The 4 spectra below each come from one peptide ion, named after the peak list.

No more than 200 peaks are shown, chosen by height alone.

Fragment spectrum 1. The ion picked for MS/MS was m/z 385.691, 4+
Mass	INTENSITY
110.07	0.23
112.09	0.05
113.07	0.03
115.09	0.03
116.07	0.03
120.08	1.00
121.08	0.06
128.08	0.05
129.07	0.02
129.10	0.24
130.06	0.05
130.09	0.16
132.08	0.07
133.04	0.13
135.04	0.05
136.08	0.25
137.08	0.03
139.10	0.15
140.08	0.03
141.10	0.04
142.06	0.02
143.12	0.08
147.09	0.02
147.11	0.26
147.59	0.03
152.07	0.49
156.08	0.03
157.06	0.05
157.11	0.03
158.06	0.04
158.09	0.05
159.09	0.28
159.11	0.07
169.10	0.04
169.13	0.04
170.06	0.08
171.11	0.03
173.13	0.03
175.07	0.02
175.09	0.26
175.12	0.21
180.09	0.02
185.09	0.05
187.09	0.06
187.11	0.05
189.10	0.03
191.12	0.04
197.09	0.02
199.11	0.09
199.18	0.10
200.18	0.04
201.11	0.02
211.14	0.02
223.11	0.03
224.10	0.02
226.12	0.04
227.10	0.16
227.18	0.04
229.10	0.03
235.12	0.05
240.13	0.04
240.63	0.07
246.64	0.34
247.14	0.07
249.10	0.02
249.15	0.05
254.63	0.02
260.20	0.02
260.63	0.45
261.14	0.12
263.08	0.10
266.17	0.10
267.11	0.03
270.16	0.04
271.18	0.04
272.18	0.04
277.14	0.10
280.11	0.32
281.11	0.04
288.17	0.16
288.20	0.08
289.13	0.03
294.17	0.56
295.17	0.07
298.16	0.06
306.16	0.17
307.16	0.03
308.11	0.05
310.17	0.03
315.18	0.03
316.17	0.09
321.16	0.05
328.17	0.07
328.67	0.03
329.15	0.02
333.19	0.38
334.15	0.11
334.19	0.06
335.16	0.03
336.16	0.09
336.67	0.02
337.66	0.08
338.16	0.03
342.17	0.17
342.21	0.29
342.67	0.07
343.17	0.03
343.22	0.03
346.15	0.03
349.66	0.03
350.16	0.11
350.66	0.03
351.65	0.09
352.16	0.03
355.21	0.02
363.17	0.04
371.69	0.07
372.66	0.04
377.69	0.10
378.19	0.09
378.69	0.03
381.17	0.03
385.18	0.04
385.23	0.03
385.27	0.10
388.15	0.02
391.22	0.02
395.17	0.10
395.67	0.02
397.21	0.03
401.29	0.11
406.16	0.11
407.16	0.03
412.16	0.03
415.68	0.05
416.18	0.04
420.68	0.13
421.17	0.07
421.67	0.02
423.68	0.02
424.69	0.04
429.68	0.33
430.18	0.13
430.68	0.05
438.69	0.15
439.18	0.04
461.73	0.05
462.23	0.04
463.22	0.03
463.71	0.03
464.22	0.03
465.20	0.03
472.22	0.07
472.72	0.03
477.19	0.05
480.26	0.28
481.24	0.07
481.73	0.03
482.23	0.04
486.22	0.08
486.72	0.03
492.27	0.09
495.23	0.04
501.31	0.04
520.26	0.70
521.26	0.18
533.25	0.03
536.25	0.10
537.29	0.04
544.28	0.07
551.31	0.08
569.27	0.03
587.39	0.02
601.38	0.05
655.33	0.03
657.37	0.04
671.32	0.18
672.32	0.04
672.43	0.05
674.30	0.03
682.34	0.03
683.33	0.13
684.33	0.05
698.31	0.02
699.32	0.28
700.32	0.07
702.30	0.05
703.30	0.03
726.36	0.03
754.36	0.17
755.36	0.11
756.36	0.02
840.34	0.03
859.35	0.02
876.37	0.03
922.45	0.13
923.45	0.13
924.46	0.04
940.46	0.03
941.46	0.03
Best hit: C[Carbamidomethyl]FKEHSSLAFWK
Reliability: 0.99
Marked peaks: imm H (110.07), imm F (120.08), imm F M+1 (121.08), y1-18 (129.10), y1-17 (130.09), a1 (133.04), y1 (147.11), imm W (159.09), y3^2 (240.63), a2 (280.11), a2 M+1 (281.11), b2 (308.11), y2-18 (315.18), y2-17 (316.17), y2 (333.19), y2 M+1 (334.19), b5^2 (351.65), b5^2 M+1 (352.16), b6^2 (395.17), b7-18^2 (429.68), b7-18^2 M+1 (430.18), b7-18^2 M+2 (430.68), b7^2 (438.69), y3 (480.26), internal-KEHS (482.23), b8-18^2 (486.22), b8-18^2 M+1 (486.72), b8^2 (495.23), a5 (674.30), b5 (702.30), b5 M+1 (703.30), b7-17 (859.35), b7 (876.37)

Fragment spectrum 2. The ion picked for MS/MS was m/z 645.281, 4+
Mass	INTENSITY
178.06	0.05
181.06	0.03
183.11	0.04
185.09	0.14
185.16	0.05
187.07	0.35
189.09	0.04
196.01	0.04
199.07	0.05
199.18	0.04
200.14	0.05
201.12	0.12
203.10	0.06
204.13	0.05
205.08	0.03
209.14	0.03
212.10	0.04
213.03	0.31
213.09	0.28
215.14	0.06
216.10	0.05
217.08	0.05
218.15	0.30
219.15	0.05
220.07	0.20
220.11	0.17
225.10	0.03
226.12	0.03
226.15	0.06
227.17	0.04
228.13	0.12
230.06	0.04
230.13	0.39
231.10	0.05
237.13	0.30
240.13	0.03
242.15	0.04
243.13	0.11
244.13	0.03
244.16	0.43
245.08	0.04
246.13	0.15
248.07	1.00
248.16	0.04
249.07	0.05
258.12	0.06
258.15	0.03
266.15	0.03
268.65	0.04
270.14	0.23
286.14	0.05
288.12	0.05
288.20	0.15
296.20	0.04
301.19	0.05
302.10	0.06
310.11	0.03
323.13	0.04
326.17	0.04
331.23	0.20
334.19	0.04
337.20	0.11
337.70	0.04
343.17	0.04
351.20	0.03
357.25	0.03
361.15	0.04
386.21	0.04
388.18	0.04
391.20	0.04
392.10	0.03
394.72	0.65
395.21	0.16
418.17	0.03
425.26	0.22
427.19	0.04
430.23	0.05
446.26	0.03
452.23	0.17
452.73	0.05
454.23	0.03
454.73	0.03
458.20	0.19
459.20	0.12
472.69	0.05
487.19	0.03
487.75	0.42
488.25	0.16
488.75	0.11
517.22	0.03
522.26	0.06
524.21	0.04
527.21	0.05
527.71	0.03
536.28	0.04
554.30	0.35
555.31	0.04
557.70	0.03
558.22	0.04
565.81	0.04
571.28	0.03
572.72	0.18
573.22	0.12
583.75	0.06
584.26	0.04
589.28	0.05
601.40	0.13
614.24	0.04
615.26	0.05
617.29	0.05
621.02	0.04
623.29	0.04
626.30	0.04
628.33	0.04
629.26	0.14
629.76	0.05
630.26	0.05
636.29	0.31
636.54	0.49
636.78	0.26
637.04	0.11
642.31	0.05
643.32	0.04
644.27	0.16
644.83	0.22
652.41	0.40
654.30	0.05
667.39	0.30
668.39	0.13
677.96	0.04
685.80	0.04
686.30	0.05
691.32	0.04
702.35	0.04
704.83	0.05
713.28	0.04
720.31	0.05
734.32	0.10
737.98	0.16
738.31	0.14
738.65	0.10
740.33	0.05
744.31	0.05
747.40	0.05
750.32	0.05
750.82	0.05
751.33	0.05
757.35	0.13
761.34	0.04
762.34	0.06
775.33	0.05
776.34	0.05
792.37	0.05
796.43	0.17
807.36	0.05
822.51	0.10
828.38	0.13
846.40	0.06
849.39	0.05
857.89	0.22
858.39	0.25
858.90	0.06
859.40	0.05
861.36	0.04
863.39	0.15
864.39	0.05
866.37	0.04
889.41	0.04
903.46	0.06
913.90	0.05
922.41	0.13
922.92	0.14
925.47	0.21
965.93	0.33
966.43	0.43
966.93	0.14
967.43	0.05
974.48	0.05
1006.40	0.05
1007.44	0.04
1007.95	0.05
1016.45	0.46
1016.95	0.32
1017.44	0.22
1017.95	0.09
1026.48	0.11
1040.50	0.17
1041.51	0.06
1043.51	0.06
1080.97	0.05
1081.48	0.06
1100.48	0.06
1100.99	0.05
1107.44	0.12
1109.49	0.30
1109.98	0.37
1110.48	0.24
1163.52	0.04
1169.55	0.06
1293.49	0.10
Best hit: SC[Carbamidomethyl]IGETSETRQC[Carbamidomethyl]EDEELEHLR
Reliability: 0.90
Marked peaks: a2 (220.07), b2-18 (230.06), b2 (248.07), b2 M+1 (249.07), y4-18^2 (268.65), internal-GET (288.12), y2 (288.20), y5^2 (334.19), b3 (361.15), internal-TRQ (386.21), b4 (418.17), y3 (425.26), y7-18^2 (454.23), y7-18^2 M+1 (454.73), y4-18 (536.28), y4 (554.30), y4 M+1 (555.31), y5 (667.39), y5 M+1 (668.39), y16^3 (677.96), y11-18^2 (720.31), y6 (796.43), y12^2 (807.36), y13-17^2 (849.39), y13^2 (857.89), y13^2 M+1 (858.39), y13^2 M+2 (858.90), y13^2 M+3 (859.40), y14-17^2 (913.90), y14^2 (922.41), y14^2 M+1 (922.92), y7 (925.47), y15^2 (965.93), y15^2 M+1 (966.43), y15^2 M+2 (966.93), y15^2 M+3 (967.43), y16-18^2 (1007.44), y16^2 (1016.45), y16^2 M+1 (1016.95), y8 (1040.50), y17^2 (1080.97), y17^2 M+1 (1081.48), y18-18^2 (1100.48), y18-18^2 M+1 (1100.99), y18^2 (1109.49), y18^2 M+1 (1109.98), y18^2 M+2 (1110.48), y9 (1169.55)

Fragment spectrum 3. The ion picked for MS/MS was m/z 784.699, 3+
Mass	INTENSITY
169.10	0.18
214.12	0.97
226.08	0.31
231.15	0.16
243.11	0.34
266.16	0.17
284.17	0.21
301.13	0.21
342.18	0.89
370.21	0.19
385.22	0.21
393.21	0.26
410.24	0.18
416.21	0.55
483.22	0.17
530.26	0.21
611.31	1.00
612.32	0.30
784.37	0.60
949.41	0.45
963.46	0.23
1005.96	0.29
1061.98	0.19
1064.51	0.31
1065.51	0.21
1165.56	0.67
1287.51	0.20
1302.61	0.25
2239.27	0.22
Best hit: VNQLTDTDYHTTSQHPETHK
Reliability: 0.99
Marked peaks: b2 (214.12), internal-NQ (243.11), y2-18 (266.16), y2 (284.17), internal-YH (301.13), b3 (342.18), y3 (385.22), y5 (611.31), y5 M+1 (612.32), y16^2 (949.41), y8 (963.46), y17^2 (1005.96), y9 (1064.51), y9 M+1 (1065.51), y10 (1165.56), y11 (1302.61)

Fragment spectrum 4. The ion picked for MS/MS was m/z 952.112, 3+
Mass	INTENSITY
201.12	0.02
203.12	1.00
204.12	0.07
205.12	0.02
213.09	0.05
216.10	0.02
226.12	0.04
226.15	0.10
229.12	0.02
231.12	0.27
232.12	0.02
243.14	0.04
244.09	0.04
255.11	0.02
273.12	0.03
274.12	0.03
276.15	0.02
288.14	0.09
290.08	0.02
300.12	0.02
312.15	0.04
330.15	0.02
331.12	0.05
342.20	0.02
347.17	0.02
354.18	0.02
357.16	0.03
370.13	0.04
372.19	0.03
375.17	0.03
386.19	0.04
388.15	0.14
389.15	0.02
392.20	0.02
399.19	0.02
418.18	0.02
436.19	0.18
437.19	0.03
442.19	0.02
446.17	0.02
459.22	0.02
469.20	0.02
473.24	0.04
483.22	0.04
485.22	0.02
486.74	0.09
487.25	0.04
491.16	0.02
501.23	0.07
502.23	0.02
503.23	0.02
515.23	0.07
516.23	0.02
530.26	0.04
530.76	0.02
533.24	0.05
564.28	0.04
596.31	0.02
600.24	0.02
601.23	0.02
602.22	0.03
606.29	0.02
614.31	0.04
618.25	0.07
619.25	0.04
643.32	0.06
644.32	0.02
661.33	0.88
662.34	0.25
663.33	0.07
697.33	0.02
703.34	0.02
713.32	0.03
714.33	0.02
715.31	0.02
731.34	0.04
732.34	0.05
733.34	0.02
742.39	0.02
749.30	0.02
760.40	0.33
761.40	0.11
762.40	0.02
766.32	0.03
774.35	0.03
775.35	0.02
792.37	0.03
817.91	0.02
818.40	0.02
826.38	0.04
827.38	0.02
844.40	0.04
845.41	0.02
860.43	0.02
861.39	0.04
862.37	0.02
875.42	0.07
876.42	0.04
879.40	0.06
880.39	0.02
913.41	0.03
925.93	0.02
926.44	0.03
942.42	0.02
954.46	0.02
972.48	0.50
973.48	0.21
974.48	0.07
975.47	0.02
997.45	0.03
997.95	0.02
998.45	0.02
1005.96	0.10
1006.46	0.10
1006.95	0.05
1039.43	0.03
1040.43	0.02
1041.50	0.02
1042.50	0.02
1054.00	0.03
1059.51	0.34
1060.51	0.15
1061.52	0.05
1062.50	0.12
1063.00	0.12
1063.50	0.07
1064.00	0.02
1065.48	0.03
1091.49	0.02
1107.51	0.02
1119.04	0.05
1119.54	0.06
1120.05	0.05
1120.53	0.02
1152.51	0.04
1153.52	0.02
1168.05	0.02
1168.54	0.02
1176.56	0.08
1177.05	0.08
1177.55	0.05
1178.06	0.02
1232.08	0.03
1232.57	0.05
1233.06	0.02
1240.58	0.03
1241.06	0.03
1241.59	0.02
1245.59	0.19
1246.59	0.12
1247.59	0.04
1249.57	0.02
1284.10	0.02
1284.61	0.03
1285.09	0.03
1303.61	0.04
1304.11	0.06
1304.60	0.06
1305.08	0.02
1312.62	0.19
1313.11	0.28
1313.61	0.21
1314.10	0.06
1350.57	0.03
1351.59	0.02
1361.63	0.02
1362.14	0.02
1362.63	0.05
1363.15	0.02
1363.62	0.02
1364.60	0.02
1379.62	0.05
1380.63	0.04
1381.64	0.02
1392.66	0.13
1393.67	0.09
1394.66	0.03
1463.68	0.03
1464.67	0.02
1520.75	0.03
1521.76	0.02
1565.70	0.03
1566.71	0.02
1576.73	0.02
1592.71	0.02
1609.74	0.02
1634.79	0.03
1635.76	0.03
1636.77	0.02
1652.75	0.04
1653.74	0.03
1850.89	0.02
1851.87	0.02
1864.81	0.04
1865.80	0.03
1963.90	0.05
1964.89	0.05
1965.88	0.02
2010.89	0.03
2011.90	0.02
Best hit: MVGSQDILC[Carbamidomethyl]SENKFWSPDVPKC[Carbamidomethyl]EK
Reliability: 0.99
Marked peaks: internal-DI-28 (201.12), a2 (203.12), a2 M+1 (204.12), internal-PD (213.09), internal-SQ (216.10), internal-PK (226.15), internal-DI (229.12), b2 (231.12), b2 M+1 (232.12), internal-NK (243.14), internal-QD (244.09), internal-GSQ-18 (255.11), internal-GSQ (273.12), internal-LC[Carbamidomethyl] (274.12), y2 (276.15), b3 (288.14), internal-C[Carbamidomethyl]E (290.08), internal-SPD (300.12), internal-PDV (312.15), internal-SQD (331.12), internal-DIL (342.20), a4 (347.17), b4-18 (357.16), y6-17^2 (372.19), b4 (375.17), internal-PKC[Carbamidomethyl] (386.19), internal-GSQD (388.15), internal-GSQD M+1 (389.15), internal-SPDV (399.19), y3-18 (418.18), y3 (436.19), y3 M+1 (437.19), internal-SENK (459.22), b5-18 (485.22), y8^2 (486.74), y8^2 M+1 (487.25), internal-C[Carbamidomethyl]SEN (491.16), internal-DILC[Carbamidomethyl] (502.23), b5 (503.23), internal-PKC[Carbamidomethyl]E (515.23), internal-PKC[Carbamidomethyl]E M+1 (516.23), y9^2 (530.26), y9^2 M+1 (530.76), y4 (564.28), b6-18 (600.24), b6-17 (601.23), b6 (618.25), b6 M+1 (619.25), y5-18 (643.32), y5 (661.33), y5 M+1 (662.34), internal-PDVPKC[Carbamidomethyl] (697.33), a7 (703.34), b7-18 (713.32), b7-18 M+1 (714.33), b7 (731.34), y6-18 (742.39), y6 (760.40), y6 M+1 (761.40), y6 M+2 (762.40), y13^2 (817.91), y7 (875.42), y7 M+1 (876.42), y15^2 (925.93), y8-18 (954.46), y8 (972.48), y8 M+1 (973.48), y8 M+2 (974.48), y16-17^2 (997.45), y16-17^2 M+1 (997.95), y16-17^2 M+2 (998.45), y16^2 (1005.96), y16^2 M+1 (1006.46), y16^2 M+2 (1006.95), y9-18 (1041.50), y9-18 M+1 (1042.50), y17-17^2 (1054.00), y9 (1059.51), y9 M+1 (1060.51), y9 M+2 (1061.52), y17^2 (1062.50), y17^2 M+1 (1063.00), a10 (1063.50), b10 (1091.49), y18^2 (1119.04), y18^2 M+1 (1119.54), y18^2 M+2 (1120.05), y19-17^2 (1168.05), y19-17^2 M+1 (1168.54), y19^2 (1176.56), y19^2 M+1 (1177.05), y19^2 M+2 (1177.55), y19^2 M+3 (1178.06), y20-17^2 (1232.08), y20^2 (1240.58), y10 (1245.59), y10 M+1 (1246.59), y10 M+2 (1247.59), y21^2 (1284.10), y21^2 M+1 (1284.61), y22-18^2 (1303.61), y22-18^2 M+1 (1304.11), y22-18^2 M+2 (1304.60), y22^2 (1312.62), y22^2 M+1 (1313.11), y22^2 M+2 (1313.61), y22^2 M+3 (1314.10), y11 (1392.66), y11 M+1 (1393.67), y11 M+2 (1394.66), y12 (1520.75), y12 M+1 (1521.76), b14-17 (1592.71), b14 (1609.74), y13 (1634.79), y15 (1850.89), y16 (2010.89), y16 M+1 (2011.90)

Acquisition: The digest was prepared with trypsin.